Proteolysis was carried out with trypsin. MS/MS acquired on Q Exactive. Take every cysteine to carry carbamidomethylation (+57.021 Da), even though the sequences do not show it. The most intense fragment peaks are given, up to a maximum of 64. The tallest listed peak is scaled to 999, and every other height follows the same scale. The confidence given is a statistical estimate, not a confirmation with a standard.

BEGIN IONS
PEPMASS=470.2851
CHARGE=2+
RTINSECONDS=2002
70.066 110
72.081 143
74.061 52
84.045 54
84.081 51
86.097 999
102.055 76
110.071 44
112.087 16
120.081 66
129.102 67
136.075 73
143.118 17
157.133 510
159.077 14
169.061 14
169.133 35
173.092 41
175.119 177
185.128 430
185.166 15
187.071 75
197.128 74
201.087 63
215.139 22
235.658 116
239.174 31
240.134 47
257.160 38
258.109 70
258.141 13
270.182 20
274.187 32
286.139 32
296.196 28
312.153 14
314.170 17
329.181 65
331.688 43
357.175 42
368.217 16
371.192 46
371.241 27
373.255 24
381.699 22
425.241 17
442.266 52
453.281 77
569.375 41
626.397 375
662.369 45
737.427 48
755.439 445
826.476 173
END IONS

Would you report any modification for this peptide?
No, nothing to report.

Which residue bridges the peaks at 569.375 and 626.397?
The gap amounts to 57.022; the matching residue is glycine (G) at residue mass 57.021.

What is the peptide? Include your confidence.
* LAEGVPVVR 99%

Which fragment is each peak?
70.066 [imm. P]; 72.081 [imm. V]; 84.045 [imm. E-18]; 86.097 [imm. L/I]; 102.055 [imm. E]; 112.087 [imm. R-17]; 157.133 [a2]; 159.077 [EG-28 internal]; 169.061 [EG-18 internal]; 169.133 [VP-28 internal]; 173.092 [AE-28 internal]; 175.119 [y1]; 185.128 [b2]; 187.071 [EG internal]; 197.128 [VP internal]; 201.087 [AE internal]; 235.658 [y4^2]; 257.160 [y2-17]; 258.109 [AEG internal]; 274.187 [y2]; 286.139 [EGV internal]; 296.196 [VPV internal]; 314.170 [b3]; 357.175 [AEGV internal]; 371.192 [b4]; 373.255 [y3]; 453.281 [y4-17]; 569.375 [y5]; 626.397 [y6]; 737.427 [y7-18]; 755.439 [y7]; 826.476 [y8]

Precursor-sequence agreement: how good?
theoretical_mz=470.2847; error=+0.8 ppm.

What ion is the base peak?
The signal at m/z 86.097 is annotated imm. L/I: the immonium ion of leucine or isoleucine.

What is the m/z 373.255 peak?
m/z 373.255 = y3; the last 3 residues (VVR), charge 1+.